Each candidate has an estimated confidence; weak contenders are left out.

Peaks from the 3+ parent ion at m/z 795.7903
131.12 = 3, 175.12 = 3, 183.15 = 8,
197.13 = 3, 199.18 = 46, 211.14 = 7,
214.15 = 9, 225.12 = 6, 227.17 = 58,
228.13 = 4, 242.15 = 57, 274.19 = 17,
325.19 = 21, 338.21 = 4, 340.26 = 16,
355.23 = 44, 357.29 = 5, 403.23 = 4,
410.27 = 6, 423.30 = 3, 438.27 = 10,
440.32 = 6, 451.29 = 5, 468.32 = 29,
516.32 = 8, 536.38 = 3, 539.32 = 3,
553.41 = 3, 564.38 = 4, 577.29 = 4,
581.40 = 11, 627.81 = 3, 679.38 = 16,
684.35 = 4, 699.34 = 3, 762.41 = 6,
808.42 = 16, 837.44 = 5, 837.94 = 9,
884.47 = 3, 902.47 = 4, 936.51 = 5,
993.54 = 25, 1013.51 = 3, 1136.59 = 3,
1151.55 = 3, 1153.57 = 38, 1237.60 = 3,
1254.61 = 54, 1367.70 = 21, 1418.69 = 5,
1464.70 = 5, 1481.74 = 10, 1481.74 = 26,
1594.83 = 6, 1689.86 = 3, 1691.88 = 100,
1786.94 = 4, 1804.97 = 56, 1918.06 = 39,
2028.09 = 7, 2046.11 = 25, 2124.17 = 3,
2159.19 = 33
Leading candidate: IILQILPLNLTC[+57.0215]GKEYLEVR 99%
Modifications: carbamidomethylation on C12
Theoretical neutral mass: 2384.3501 Da
Precursor mass error: -0.4 ppm
Backbone bonds with an ion: 18 of 19
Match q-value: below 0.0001
Residues the ladder does not order: none
Peaks accounted for: y1 = 175.12, internal-LP-CO = 183.15, a2 = 199.18, internal-LP = 211.14, internal-LQ-CO = 214.15, b2 = 227.17, internal-LN = 228.13, internal-LQ = 242.15, y2 = 274.19, internal-PLN = 325.19, b3 = 340.26, internal-ILQ = 355.23, y3 = 403.23, internal-LPLN = 438.27, a4 = 440.32, b4-NH3 = 451.29, b4 = 468.32, y4 = 516.32, internal-PLNLT = 539.32, a5 = 553.41, b5-NH3 = 564.38, y9++ = 577.29, b5 = 581.40, y10++ = 627.81, y5 = 679.38, y11++ = 684.35, y6 = 808.42, y14-H2O++ = 837.44, y14-NH3++ = 837.94, y7 = 936.51, y8 = 993.54, y9 = 1153.57, y10-NH3 = 1237.60, y10 = 1254.61, y11 = 1367.70, y12-NH3 = 1464.70, y12 = 1481.74, y13 = 1594.83, y14 = 1691.88, y15-H2O = 1786.94, y15 = 1804.97, y16 = 1918.06, y17-H2O = 2028.09, y17 = 2046.11, y18 = 2159.19

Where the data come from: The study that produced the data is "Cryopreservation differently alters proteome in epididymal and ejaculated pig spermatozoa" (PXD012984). Organism of origin: Sus scrofa domesticus. Peptides were generated by digestion with trypsin. Run on TripleTOF 5600.